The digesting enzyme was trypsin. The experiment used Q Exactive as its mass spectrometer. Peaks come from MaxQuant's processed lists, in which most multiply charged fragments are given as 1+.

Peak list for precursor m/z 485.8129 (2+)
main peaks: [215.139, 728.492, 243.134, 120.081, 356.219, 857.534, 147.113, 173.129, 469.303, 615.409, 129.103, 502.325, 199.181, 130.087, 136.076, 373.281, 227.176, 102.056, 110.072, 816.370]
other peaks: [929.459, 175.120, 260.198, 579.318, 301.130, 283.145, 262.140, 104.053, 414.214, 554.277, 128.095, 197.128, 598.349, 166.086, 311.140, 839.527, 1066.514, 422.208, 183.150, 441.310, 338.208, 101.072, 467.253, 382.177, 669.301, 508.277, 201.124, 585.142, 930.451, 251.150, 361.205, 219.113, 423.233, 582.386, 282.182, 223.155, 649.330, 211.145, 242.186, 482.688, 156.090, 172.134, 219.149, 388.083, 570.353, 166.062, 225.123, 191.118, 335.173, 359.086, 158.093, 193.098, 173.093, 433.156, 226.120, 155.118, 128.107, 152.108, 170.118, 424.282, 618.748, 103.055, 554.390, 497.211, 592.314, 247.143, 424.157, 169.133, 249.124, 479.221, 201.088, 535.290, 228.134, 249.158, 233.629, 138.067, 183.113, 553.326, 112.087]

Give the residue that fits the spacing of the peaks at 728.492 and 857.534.
For a gap of 129.042, the match is glutamate (E), with residue mass 129.043.

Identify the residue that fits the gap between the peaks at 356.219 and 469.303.
Spacing 113.084 -> leucine or isoleucine (L/I), residue mass 113.084.

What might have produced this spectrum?
1. LELIELLK [0.99]

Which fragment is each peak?
147.113 y1+, 260.198 y2+, 373.281 y3+, 502.325 y4+, 615.409 y5+, 728.492 y6+, 857.534 y7+, 243.134 b2+, 356.219 b3+, 469.303 b4+, 598.349 b5+, 129.103 y1-H2O+, 130.087 y1-NH3+, 242.186 y2-H2O+, 839.527 y7-H2O+, 225.123 b2-H2O+, 338.208 b3-H2O+, 215.139 a2+, 441.310 a4+, 570.353 a5+, 199.181 int LI-CO, 227.176 int LI, 102.056 immonium E

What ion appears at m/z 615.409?
mz=615.409; ion=y5+; description=the last 5 residues (IELLK), charge 1+